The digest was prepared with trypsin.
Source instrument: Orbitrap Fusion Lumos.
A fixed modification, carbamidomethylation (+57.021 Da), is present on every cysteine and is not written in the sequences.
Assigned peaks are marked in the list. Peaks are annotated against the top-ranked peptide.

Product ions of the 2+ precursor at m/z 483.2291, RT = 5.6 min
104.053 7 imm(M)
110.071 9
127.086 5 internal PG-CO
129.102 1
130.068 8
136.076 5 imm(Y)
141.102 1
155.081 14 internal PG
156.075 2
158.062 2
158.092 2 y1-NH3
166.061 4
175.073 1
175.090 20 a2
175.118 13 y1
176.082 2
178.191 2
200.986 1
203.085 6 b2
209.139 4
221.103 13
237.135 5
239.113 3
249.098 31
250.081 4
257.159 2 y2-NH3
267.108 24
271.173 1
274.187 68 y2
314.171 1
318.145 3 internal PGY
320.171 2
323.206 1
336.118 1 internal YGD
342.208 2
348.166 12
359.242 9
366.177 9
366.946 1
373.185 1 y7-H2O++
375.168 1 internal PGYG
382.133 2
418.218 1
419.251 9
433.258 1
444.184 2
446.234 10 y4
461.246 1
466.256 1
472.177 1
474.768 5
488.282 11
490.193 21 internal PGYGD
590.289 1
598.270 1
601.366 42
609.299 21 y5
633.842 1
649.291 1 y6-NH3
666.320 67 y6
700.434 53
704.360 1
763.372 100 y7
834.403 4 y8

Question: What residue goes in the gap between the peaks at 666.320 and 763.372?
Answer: The two peaks differ by 97.052; this matches proline (P), residue mass 97.053.

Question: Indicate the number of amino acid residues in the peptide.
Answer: Peptide length = 9 residues.

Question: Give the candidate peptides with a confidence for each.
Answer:
1. MAPGYGDVR | very high

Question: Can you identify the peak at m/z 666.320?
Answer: It is y6 at m/z 666.320: the last 6 residues (GYGDVR), charge 1+.

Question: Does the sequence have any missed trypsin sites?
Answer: Count: 0.

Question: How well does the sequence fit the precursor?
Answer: The calculated m/z equals 483.2291; accordingly, the error equals 0.0 ppm.

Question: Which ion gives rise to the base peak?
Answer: The identity of the m/z 763.372 peak is y7: the last 7 residues (PGYGDVR), charge 1+.